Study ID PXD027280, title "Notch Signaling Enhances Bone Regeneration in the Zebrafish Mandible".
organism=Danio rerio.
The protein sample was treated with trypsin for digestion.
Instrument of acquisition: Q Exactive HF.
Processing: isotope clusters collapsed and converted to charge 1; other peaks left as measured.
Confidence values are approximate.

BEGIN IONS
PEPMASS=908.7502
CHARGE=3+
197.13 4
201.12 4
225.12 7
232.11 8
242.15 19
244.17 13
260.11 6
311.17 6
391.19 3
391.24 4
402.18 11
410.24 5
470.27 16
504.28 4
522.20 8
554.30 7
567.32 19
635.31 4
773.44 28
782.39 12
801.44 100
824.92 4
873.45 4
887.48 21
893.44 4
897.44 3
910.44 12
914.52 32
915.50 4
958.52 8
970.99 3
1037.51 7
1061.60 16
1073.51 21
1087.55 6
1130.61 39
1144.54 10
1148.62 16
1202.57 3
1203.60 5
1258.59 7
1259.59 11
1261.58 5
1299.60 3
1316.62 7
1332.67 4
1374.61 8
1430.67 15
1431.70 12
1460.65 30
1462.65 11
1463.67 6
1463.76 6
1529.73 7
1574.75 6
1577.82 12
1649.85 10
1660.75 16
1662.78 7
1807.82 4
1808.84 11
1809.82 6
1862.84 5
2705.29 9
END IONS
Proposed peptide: IQC[Carbamidomethyl]VFDVSDMVNNDEAPHVYFPK (99%)
Formula: C121H178N30O38S2 | Calculated mass: 2723.2360 Da | Precursor mass error: -2.6 ppm | Share of listed intensity explained: 22% | Bonds covered: 14 of 22 | From protein: Olfactomedin-like protein 3A (olfml3a, Q29RB4) | Location: 330-352 | Protein's organism: Danio rerio | Measured neutral mass: 2723.229 Da | Order not fixed by the main ion series: I1-Q2, V4-V7, S8-D9, P17-V19, P22-K23
Marked peaks:
y2	244.17
y3	391.24
y4	554.30
y7	887.48
y8	958.52
y9	1087.55
y10	1202.57
y11	1316.62
y12	1430.67
y13	1529.73
y14	1660.75
y16	1862.84
b2	242.15
b3	402.18
y11-NH3	1299.60
b2-NH3	225.12
C[Carbamidomethyl]VFD internal	522.20